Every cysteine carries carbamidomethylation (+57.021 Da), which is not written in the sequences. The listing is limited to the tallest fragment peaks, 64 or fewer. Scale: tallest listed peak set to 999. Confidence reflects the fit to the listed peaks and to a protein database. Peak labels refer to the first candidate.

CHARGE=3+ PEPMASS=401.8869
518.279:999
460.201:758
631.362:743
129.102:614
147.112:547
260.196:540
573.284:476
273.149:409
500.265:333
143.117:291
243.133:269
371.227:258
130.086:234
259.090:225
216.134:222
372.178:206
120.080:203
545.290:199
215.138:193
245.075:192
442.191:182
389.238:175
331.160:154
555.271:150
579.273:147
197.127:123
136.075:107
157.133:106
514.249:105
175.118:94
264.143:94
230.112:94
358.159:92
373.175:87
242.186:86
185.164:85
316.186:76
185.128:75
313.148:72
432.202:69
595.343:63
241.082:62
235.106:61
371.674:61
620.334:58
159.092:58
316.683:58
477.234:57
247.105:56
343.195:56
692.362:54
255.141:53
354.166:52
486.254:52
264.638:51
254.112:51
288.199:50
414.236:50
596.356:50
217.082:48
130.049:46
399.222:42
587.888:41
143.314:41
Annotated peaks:
| m/z | ion |
|---|---|
| 129.102 | y(1)-H2O |
| 130.086 | y(1)-NH3 |
| 147.112 | y(1) |
| 215.138 | int(EI-CO) |
| 216.134 | b(2) |
| 217.082 | int(DE-CO) |
| 241.082 | int(EE-H2O) |
| 242.186 | y(2)-H2O |
| 243.133 | int(EI) |
| 245.075 | int(DE) |
| 259.090 | int(EE) |
| 260.196 | y(2) |
| 313.148 | b(3)-H2O |
| 316.186 | y(5) 2+ |
| 331.160 | b(3) |
| 358.159 | int(DEI) |
| 371.227 | y(3)-H2O |
| 389.238 | y(3) |
| 442.191 | b(4)-H2O |
| 460.201 | b(4) |
| 486.254 | int(KDEI) |
| 500.265 | y(4)-H2O |
| 518.279 | y(4) |
| 545.290 | a(5) |
| 555.271 | b(5)-H2O |
| 573.284 | b(5) |
| 631.362 | y(5) |
What it could be:
- SKDEILEELK: 99%
Modified residues: none
Monoisotopic mass: 1202.6394 Da
Error: -0.5 ppm
Matched intensity: 70%
Bond coverage: 8 of 9
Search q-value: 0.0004
Source protein: RRM domain-containing protein (hrpr-1, Q9NLD1)
Species: Caenorhabditis elegans
Precursor neutral mass: 1202.639 Da
Residues whose order the peaks leave open: S1-K2

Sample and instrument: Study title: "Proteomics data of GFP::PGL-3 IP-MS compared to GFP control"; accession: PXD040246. Source species: Caenorhabditis elegans. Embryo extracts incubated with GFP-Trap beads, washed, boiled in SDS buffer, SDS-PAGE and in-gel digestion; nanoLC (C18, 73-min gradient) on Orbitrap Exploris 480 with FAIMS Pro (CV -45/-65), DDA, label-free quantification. Conditions of this sample: material: embryos; treatment: heat stress (26 °C); extract: GFP-Trap immunoprecipitation. Proteins were digested with trypsin. For these measurements the instrument was Orbitrap Exploris 480 and fragmentation was done by HCD.